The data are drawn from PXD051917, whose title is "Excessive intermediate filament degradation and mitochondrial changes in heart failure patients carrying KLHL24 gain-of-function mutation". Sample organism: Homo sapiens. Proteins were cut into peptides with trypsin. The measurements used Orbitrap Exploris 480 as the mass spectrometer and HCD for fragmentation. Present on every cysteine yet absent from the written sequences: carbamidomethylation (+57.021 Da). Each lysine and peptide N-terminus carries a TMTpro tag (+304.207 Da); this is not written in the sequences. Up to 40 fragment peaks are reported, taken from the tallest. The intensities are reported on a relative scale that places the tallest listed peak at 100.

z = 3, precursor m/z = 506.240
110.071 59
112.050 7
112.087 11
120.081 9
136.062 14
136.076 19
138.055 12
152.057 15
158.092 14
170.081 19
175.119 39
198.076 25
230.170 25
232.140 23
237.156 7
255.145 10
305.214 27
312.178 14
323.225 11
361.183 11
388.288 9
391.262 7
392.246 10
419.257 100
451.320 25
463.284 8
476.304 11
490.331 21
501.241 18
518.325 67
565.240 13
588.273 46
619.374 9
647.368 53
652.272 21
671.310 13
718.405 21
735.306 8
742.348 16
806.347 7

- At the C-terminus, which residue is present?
  R = arginine.

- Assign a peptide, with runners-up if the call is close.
  1) NVEAM[+15.9949]SGM[+15.9949]EGR [99%]

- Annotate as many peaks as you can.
  175.119 [y1]; 232.140 [y2]; 361.183 [y3]; 565.240 [y5]; 652.272 [y6]; 419.257 [b1]; 518.325 [b2]; 647.368 [b3]; 718.405 [b4]; 158.092 [y1-NH3]; 501.241 [y5-CH4SO]; 588.273 [y6-CH4SO]; 735.306 [y7-CH4SO]; 806.347 [y8-CH4SO]; 391.262 [a1]; 490.331 [a2]; 619.374 [a3]; 112.087 [immonium R-NH3]; 305.214 [whole tag]

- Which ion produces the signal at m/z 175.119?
  At m/z 175.119 the ion is y1, which denotes the last residue (R), charge 1+.

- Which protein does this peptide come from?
  Troponin I, slow skeletal muscle (TNNI1, P19237), residues 164 to 174.

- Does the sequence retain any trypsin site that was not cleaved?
  No site was missed.